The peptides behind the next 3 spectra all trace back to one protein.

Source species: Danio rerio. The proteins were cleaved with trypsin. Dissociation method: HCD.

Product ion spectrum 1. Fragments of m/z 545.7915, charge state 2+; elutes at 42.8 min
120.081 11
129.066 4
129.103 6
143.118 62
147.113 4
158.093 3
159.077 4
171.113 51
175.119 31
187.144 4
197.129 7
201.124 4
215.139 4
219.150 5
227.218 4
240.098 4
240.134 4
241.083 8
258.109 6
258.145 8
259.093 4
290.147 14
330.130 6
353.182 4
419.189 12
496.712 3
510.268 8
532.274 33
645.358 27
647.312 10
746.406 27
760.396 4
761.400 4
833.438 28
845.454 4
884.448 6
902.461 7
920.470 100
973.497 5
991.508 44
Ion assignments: 175.12 (y1), 290.15 (y2), 419.19 (y3), 532.27 (y4), 645.36 (y5), 746.41 (y6), 833.44 (y7), 920.47 (y8), 991.51 (y9), 171.11 (b2), 258.15 (b3), 158.09 (y1-NH3), 902.46 (y8-H2O), 973.50 (y9-H2O), 240.13 (b3-H2O), 143.12 (a2), 159.08 (int AS), 187.14 (int TL-CO), 197.13 (int TL-H2O), 215.14 (int TL)
Sequence: VASSTLLEDR (prob. 99%)

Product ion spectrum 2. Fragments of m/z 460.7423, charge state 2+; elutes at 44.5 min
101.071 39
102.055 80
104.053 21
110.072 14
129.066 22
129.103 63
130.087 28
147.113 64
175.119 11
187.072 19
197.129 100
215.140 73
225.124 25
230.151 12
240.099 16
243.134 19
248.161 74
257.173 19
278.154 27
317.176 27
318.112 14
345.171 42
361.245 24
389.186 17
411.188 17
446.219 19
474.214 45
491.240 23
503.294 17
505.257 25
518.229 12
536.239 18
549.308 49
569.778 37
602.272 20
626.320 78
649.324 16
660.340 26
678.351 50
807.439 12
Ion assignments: 147.11 (y1), 248.16 (y2), 361.25 (y3), 549.31 (y5), 678.35 (y6), 243.13 (b2), 129.10 (y1-H2O), 130.09 (y1-NH3), 230.15 (y2-H2O), 660.34 (y6-H2O), 225.12 (b2-H2O), 411.19 (b4-H2O), 102.06 (a1), 215.14 (a2), 187.07 (int EG), 318.11 (int EGM), 104.05 (immonium M)
Sequence: ELEGMITK (prob. 99%)
Further peaks fit a co-eluting peptide: RGMEQQLEEMK, charge 3, m/z 460.22; its peaks: 278.15 (y2), 345.17 (b3), 474.21 (b4), 536.24 (y4), 602.27 (b5), 649.32 (y5)

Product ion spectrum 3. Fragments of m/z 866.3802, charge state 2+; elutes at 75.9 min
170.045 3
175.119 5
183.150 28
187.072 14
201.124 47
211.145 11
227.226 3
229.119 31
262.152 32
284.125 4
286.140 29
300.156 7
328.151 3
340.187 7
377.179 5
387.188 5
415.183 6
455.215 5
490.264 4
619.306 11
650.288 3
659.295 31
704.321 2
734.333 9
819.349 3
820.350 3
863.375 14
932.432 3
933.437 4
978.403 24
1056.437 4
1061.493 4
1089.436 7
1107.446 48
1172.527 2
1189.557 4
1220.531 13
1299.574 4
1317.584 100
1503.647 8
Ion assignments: 175.12 (y1), 262.15 (y2), 377.18 (y3), 490.26 (y4), 619.31 (y5), 734.33 (y6), 863.38 (y7), 978.40 (y8), 1107.45 (y9), 1220.53 (y10), 1317.58 (y11), 659.30 (y11++), 1503.65 (y13), 229.12 (b2), 286.14 (b3), 415.18 (b4), 1089.44 (y9-H2O), 1299.57 (y11-H2O), 650.29 (y11-H2O++), 201.12 (a2), 387.19 (a4), 183.15 (int PI-CO), 187.07 (int GE), 211.15 (int PI), 284.13 (int GEP), 300.16 (int LGE), 340.19 (int EPI), 455.22 (int PIED)
Sequence: DLGEPIEDEDELDSR (prob. 99%)

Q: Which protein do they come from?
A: General vesicular transport factor p115 (uso1, Q7ZW40).

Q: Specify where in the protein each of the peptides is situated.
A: VASSTLLEDR (30-39), ELEGMITK (628-635), DLGEPIEDEDELDSR (925-939).

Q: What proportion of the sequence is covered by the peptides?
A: Coverage: 33 of 956 residues, 3%.